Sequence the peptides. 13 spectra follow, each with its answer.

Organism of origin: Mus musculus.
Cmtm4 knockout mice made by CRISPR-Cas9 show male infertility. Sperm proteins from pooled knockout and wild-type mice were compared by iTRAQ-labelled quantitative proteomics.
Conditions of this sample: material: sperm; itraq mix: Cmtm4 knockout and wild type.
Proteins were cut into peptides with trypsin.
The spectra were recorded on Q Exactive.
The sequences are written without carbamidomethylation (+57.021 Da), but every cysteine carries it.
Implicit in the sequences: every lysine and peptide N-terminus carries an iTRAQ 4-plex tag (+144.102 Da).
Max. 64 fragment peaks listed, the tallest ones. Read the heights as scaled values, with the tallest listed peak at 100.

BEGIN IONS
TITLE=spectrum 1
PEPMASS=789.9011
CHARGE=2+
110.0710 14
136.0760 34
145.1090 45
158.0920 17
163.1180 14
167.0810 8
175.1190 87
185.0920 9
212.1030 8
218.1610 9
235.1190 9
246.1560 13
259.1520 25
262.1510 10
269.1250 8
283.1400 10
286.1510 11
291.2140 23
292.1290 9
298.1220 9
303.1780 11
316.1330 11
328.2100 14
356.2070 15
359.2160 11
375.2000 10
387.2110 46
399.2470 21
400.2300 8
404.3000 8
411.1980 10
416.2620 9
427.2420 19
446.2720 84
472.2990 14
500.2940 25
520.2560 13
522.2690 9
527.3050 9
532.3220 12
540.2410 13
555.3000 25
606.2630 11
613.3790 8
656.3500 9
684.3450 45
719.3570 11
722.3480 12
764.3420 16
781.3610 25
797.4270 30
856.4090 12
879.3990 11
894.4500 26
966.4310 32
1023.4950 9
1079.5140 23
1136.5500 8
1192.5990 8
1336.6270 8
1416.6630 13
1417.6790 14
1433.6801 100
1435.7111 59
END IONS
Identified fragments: 175.12 y1+, 446.27 y4+, 879.40 y8+, 966.43 y9+, 1079.51 y10+, 1192.60 y11+, 259.15 b1+, 387.21 b2+, 500.29 b3+, 613.38 b4+, 158.09 y1-NH3+, 359.22 a2+, 472.30 a3+, 145.11 intact tag
Call: NQLLSCSADGTIR (98%)
Cleavages seen: 7 of 12; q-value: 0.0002; Source protein: Striatin-3 (Strn3, Q9ERG2)
Further peaks fit a co-eluting peptide: PNAQELPSMYQR (2+), giving 303.18 y2+, 356.21 b2+, 427.24 b3+, 555.30 b4+, 684.35 b5+, 781.36 y6+, 797.43 b6+, 894.45 y7+, 1023.50 y8+, 1336.63 y11+

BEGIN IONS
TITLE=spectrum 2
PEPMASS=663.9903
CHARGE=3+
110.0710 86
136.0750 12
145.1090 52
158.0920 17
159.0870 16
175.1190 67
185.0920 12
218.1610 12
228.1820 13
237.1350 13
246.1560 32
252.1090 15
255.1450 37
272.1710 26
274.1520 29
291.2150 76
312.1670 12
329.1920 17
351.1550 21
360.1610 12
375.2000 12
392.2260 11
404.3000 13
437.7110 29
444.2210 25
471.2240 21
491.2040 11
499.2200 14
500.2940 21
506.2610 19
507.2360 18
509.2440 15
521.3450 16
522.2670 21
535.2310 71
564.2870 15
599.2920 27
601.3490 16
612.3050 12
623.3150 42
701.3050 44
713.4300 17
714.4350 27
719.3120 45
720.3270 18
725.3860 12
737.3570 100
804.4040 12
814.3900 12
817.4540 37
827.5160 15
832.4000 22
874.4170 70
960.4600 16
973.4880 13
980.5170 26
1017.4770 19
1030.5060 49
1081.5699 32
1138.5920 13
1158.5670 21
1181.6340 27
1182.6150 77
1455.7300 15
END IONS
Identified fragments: 175.12 y1+, 272.17 y2+, 522.27 y4+, 623.32 y5+, 737.36 y6+, 874.42 y7+, 437.71 y7++, 973.49 y8+, 1030.51 y9+, 1158.57 y10+, 1455.73 y13+, 274.15 b1+, 375.20 b2+, 535.23 b3+, 719.31 b5+, 832.40 b6+, 960.46 b7+, 1017.48 b8+, 158.09 y1-NH3+, 255.15 y2-NH3+, 720.33 y6-NH3+, 701.31 b5-H2O+, 814.39 b6-H2O+, 246.16 a1+, 507.24 a3+, 804.40 a6+, 185.09 internal-PS, 237.14 internal-VH, 252.11 internal-HN, 110.07 imm H, 136.08 imm Y, 145.11 intact tag
Call: ETCPSLQGVHNTSYPR (99%)
Cleavages seen: 13 of 15; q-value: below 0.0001; Source protein: NAD-capped RNA hydrolase NUDT12 (Nudt12, Q9DCN1)

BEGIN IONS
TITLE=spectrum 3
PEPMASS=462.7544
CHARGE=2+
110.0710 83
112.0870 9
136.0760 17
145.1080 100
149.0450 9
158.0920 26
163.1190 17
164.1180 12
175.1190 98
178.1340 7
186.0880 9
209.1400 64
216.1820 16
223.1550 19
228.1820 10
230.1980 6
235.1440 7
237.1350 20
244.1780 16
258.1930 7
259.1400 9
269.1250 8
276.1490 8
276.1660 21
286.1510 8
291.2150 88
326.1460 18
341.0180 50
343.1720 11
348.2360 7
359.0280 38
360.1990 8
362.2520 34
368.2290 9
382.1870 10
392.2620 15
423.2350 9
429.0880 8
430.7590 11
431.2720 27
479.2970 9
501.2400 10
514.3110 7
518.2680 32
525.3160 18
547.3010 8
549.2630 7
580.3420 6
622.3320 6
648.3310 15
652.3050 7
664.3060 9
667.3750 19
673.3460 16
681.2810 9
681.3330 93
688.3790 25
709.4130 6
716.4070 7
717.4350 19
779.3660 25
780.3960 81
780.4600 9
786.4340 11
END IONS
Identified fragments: 175.12 y1+, 360.20 y3+, 518.27 y5+, 681.33 y6+, 244.18 b1+, 622.33 b5+, 158.09 y1-NH3+, 286.15 y2-NH3+, 343.17 y3-NH3+, 501.24 y5-NH3+, 664.31 y6-NH3+, 547.30 b4-H2O+, 216.18 a1+, 112.09 imm R-NH3, 136.08 imm Y, 145.11 intact tag
Call: VYGTGQR (98%)
Cleavages seen: 5 of 6; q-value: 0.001; Source protein: Probable inactive allantoicase (Allc, Q9JHX6)

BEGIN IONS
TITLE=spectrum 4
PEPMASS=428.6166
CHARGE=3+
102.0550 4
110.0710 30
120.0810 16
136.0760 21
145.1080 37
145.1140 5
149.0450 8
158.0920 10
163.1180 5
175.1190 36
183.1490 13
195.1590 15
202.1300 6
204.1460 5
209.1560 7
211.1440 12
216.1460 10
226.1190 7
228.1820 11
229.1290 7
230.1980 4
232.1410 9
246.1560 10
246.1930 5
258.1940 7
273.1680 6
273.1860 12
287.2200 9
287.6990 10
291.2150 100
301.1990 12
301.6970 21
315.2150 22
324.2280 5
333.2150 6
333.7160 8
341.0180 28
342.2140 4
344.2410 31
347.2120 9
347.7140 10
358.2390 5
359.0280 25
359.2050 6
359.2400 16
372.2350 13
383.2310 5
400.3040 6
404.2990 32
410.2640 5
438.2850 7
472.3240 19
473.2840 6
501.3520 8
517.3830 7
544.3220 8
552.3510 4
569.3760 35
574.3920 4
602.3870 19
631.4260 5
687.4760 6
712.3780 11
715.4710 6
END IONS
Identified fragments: 175.12 y1+, 246.16 y2+, 359.24 y3+, 472.32 y4+, 569.38 y5+, 209.16 b1++, 273.19 b3++, 602.39 b4+, 301.70 b4++, 715.47 b5+, 358.24 b5++, 158.09 y1-NH3+, 229.13 y2-NH3+, 342.21 y3-NH3+, 552.35 y5-NH3+, 574.39 a4+, 687.48 a5+, 324.23 internal-IPL, 145.11 intact tag
Call: KAGGIPLLAR (99%)
Cleavages seen: 8 of 9; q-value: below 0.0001; Source protein: Outer dynein arm-docking complex subunit 2 (Odad2, B2RY50)

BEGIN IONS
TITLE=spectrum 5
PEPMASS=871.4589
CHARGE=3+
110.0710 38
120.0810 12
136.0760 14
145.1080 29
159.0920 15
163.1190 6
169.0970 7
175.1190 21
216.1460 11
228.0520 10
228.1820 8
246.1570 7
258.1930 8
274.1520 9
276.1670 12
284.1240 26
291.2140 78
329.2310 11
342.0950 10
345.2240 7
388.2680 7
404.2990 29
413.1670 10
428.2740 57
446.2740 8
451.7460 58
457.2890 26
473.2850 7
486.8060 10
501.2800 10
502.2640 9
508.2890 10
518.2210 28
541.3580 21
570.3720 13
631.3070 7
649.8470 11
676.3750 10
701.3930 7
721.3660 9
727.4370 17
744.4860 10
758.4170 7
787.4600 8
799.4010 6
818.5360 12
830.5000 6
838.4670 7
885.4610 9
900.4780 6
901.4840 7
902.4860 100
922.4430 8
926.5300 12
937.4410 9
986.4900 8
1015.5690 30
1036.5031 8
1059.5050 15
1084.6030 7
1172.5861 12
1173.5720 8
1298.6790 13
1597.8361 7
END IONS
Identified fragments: 291.21 y1+, 428.27 y2+, 541.36 y3+, 727.44 y4+, 926.53 y6+, 1084.60 y8+, 799.40 y13++, 787.46 b5+, 902.49 b6+, 451.75 b6++, 1015.57 b7+, 508.29 b7++, 1298.68 b10+, 649.85 b10++, 838.47 y5-NH3+, 885.46 b6-NH3+, 169.10 internal-PA, 284.12 internal-PAD, 413.17 internal-PADE, 110.07 imm H, 120.08 imm F, 159.09 imm W, 145.11 intact tag
Call: RFPLEDIPADETSAAQWLHK (99%)
Cleavages seen: 10 of 19; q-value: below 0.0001; Source protein: 1-acyl-sn-glycerol-3-phosphate acyltransferase gamma (Agpat3, Q9D517)

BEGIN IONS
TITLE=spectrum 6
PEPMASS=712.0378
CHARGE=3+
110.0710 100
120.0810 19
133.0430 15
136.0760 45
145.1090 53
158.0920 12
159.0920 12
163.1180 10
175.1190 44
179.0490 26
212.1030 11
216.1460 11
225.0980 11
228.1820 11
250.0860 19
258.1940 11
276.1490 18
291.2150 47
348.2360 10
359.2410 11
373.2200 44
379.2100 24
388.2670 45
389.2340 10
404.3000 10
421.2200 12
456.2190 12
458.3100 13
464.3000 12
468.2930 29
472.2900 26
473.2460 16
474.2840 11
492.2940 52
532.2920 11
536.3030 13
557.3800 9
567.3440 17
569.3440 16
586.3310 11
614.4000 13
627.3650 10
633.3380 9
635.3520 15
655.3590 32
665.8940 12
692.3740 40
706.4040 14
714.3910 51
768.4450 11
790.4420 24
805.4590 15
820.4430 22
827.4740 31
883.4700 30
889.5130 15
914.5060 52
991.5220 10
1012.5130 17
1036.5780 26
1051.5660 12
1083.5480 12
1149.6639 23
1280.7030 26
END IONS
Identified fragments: 175.12 y1+, 473.25 y5+, 586.33 y6+, 714.39 y8+, 827.47 y9+, 914.51 y10+, 1051.57 y11+, 216.15 b1+, 379.21 b2+, 492.29 b3+, 655.36 b4+, 768.45 b5+, 883.47 b6+, 1012.51 b7+, 1083.55 b8+, 158.09 y1-NH3+, 456.22 y5-NH3+, 474.28 b3-H2O+, 464.30 a3+, 627.37 a4+, 225.10 internal-HS, 110.07 imm H, 136.08 imm Y, 145.11 intact tag
Call: AYLYLDEAHSIGALGPSGR (99%)
Cleavages seen: 14 of 18; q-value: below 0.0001

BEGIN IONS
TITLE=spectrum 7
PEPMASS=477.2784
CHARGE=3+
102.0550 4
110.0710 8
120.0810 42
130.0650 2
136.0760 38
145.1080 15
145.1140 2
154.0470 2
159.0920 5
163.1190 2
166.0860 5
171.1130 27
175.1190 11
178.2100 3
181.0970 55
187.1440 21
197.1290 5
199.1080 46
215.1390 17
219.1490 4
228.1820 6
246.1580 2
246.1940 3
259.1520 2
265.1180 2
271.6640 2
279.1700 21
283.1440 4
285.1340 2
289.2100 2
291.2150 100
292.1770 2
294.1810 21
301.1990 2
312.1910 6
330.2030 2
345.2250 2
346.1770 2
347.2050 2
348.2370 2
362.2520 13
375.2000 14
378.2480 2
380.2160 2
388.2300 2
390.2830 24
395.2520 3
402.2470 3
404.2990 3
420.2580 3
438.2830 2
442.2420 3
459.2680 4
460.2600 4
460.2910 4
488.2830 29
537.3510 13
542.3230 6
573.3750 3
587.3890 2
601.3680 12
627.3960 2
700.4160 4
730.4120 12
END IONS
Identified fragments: 291.22 y1+, 390.28 y2+, 537.35 y3+, 700.42 y4+, 246.16 b1+, 375.20 b2+, 488.28 b3+, 601.37 b4+, 730.41 b5+, 347.21 a2+, 460.29 a3+, 573.38 a4+, 102.06 imm E, 120.08 imm F, 136.08 imm Y, 145.11 intact tag
Call: TELLEYFVK (99%)
Cleavages seen: 8 of 8; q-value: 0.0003; Source protein: E3 ubiquitin/ISG15 ligase TRIM25 (Trim25, Q61510)

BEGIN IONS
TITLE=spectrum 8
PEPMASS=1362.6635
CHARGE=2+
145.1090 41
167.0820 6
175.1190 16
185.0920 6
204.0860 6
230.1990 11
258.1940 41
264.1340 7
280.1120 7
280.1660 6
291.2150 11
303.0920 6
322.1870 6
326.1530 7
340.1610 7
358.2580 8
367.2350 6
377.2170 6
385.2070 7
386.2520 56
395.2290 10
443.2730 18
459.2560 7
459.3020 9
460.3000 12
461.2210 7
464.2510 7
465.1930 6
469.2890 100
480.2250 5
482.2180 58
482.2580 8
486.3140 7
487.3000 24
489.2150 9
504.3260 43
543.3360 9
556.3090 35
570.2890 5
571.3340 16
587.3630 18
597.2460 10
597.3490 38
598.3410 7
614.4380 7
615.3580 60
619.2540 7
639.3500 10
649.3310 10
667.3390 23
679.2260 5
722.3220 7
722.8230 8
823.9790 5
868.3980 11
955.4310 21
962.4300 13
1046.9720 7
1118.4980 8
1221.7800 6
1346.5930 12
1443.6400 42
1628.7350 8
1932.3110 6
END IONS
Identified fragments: 175.12 y1+, 322.19 y2+, 482.22 y3+, 597.25 y4+, 868.40 y7+, 955.43 y8+, 1118.50 y9+, 1346.59 y11+, 1443.64 y12+, 722.32 y12++, 258.19 b1+, 386.25 b2+, 487.30 b3+, 615.36 b4+, 465.19 y3-NH3+, 1046.97 y19-NH3++, 469.29 b3-H2O+, 597.35 b4-H2O+, 230.20 a1+, 358.26 a2+, 459.30 a3+, 587.36 a4+, 167.08 internal-PS-H2O, 185.09 internal-PS, 326.15 internal-PPM, 385.21 internal-PSLS, 395.23 internal-PPSL, 482.26 internal-PPSLS, 489.22 internal-PPMY, 570.29 internal-PSLSGQ, 145.11 intact tag, 722.82 y12++ M+1
Call: LQTQPPSLSGQPPMYSGTLDCFR (99%)
Cleavages seen: 13 of 22; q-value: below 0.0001; Source protein: Mitochondrial carnitine/acylcarnitine carrier protein (Slc25a20, Q9Z2Z6)

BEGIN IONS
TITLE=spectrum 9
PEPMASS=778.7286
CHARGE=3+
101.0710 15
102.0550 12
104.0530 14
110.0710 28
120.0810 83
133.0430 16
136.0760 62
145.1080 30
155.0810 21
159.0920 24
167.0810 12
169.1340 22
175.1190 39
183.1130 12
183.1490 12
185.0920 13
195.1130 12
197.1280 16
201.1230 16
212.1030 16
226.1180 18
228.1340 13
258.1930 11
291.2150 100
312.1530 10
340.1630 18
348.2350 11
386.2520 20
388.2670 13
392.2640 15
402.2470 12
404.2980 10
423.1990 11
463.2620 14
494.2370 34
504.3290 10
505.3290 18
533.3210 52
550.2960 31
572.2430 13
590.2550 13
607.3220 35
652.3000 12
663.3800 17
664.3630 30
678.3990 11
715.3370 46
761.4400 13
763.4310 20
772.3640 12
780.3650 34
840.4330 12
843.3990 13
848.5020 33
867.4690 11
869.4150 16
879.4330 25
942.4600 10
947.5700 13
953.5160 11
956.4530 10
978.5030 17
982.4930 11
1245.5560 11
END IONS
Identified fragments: 291.22 y1+, 463.26 y3+, 550.30 y4+, 663.38 y5+, 867.47 y7+, 982.49 y8+, 423.20 b2+, 494.24 b3+, 607.32 b4+, 869.42 b6+, 956.45 b7+, 195.11 y2-NH3++, 312.15 internal-PVD, 120.08 imm F, 136.08 imm Y, 145.11 intact tag
Call: YDAIFDSLSPVDGFLSGDK (99%)
Cleavages seen: 11 of 18; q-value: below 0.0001; Source protein: Epidermal growth factor receptor substrate 15 (Eps15, P42567)

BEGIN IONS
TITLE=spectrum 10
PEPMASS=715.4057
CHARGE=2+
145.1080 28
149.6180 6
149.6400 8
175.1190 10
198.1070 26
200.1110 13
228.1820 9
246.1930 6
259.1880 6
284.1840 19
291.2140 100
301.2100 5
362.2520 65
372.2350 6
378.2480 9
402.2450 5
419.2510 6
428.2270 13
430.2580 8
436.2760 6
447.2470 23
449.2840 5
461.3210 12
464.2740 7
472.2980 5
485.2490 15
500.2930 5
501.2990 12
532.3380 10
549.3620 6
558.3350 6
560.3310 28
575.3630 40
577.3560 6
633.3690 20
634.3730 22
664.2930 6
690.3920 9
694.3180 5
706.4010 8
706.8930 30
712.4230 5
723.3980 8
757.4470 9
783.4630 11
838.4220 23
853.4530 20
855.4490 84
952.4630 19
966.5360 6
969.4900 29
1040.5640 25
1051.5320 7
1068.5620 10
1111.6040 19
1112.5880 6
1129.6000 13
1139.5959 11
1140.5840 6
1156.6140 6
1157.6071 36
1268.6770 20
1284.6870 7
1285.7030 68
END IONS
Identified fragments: 291.21 y1+, 362.25 y2+, 461.32 y3+, 575.36 y4+, 690.39 y5+, 853.45 y6+, 966.54 y7+, 1129.60 y8+, 301.21 b1+, 464.27 b2+, 577.36 b3+, 855.45 b5+, 428.23 b5++, 969.49 b6+, 485.25 b6++, 1068.56 b7+, 1139.60 b8+, 558.34 y4-NH3+, 447.25 b2-NH3+, 560.33 b3-NH3+, 723.40 b4-NH3+, 838.42 b5-NH3+, 952.46 b6-NH3+, 1051.53 b7-NH3+, 436.28 a2+, 549.36 a3+, 1040.56 a7+, 1111.60 a8+, 706.40 parent-H2O++, 706.89 parent-NH3++, 145.11 intact tag
Call: RYIYDNVAK (99%)
Cleavages seen: 8 of 8; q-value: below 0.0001; Source protein: Reticulocalbin-1 (Rcn1, Q05186)

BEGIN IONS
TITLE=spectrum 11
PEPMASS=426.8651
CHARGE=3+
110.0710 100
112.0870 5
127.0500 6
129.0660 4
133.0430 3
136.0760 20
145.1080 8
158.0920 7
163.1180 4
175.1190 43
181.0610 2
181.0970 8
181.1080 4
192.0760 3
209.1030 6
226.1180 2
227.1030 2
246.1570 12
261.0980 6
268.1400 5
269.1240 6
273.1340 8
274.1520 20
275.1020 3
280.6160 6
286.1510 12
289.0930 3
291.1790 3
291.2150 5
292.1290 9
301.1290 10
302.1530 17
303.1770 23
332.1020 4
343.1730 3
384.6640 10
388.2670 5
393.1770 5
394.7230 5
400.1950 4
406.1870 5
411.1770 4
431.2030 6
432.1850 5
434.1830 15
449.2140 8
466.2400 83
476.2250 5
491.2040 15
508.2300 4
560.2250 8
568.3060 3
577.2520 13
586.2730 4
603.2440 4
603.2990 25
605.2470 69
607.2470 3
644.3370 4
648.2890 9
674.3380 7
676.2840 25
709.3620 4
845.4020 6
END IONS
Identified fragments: 175.12 y1+, 303.18 y2+, 466.24 y3+, 603.30 y4+, 302.15 y4++, 674.34 y5+, 845.40 y7+, 274.15 b1+, 434.18 b2+, 491.20 b3+, 605.25 b4+, 676.28 b5+, 158.09 y1-NH3+, 286.15 y2-NH3+, 449.21 y3-NH3+, 586.27 y4-NH3+, 246.16 a1+, 406.19 a2+, 577.25 a4+, 648.29 a5+, 181.11 internal-AH-CO, 209.10 internal-AH, 273.13 internal-HY-CO, 292.13 internal-YQ, 301.13 internal-HY, 332.10 internal-CGN, 110.07 imm H, 112.09 imm R-NH3, 133.04 imm C(cam), 136.08 imm Y, 145.11 intact tag
Call: ECGNAHYQR (99%)
Cleavages seen: 8 of 8; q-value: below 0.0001; Source protein: Peptidyl-prolyl cis-trans isomerase FKBP8 (Fkbp8, O35465)

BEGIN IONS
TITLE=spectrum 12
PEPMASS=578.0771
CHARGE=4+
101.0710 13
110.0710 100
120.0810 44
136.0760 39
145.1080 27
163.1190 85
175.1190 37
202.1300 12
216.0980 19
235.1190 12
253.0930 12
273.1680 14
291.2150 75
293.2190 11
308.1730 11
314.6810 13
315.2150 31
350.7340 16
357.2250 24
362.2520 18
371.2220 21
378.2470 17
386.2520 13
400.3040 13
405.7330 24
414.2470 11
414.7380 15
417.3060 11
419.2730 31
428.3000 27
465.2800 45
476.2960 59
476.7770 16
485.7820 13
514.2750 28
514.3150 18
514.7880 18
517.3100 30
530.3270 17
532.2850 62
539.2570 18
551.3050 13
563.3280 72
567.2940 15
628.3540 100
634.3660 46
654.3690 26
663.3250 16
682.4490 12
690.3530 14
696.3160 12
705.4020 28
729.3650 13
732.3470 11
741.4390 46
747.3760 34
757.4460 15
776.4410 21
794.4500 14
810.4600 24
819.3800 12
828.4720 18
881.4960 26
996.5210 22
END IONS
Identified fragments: 175.12 y1+, 517.31 y4+, 654.37 y5+, 881.50 y8+, 996.52 y9+, 567.29 y10++, 417.31 b1+, 350.73 b4++, 828.47 b13++, 682.45 b4-H2O+, 530.33 b7-H2O++, 308.17 internal-AVH, 101.07 imm Q, 110.07 imm H, 136.08 imm Y, 145.11 intact tag
Call: KPVSLYTVHDGAVHTIQR (90%)
Cleavages seen: 8 of 17; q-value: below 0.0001; Source protein: Dynein axonemal intermediate chain 3 (Dnai3, B2RY71)

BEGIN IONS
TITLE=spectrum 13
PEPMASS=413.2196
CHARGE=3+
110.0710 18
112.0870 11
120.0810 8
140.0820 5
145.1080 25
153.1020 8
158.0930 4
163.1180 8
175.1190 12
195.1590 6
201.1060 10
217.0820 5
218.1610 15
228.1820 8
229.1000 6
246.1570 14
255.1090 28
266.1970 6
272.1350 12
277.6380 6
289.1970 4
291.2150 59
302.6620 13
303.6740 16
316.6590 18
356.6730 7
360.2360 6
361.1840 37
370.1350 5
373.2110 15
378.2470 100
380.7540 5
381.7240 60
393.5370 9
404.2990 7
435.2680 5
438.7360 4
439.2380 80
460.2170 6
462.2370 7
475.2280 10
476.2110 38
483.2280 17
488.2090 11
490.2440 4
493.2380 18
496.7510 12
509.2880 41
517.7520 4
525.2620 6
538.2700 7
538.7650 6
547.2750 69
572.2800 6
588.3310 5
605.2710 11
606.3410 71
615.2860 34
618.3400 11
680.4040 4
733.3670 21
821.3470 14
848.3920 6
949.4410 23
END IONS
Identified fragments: 291.22 y1+, 378.25 y2+, 509.29 y3+, 606.34 y4+, 303.67 y4++, 381.72 y5++, 439.24 y6++, 496.75 y7++, 246.16 b1+, 361.18 b2+, 476.21 b3+, 316.66 b4++, 360.24 y2-H2O+, 588.33 y4-H2O+, 373.21 y5-NH3++, 615.29 b4-NH3+, 356.67 b5-NH3++, 218.16 a1+, 201.11 internal-PM-CO, 229.10 internal-PM, 272.14 internal-DR, 112.09 imm R-NH3, 145.11 intact tag
Call: TDDRPMSK (99%)
Cleavages seen: 7 of 7; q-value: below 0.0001; Source protein: Fibrous sheath-interacting protein 2 (Fsip2, A2ARZ3)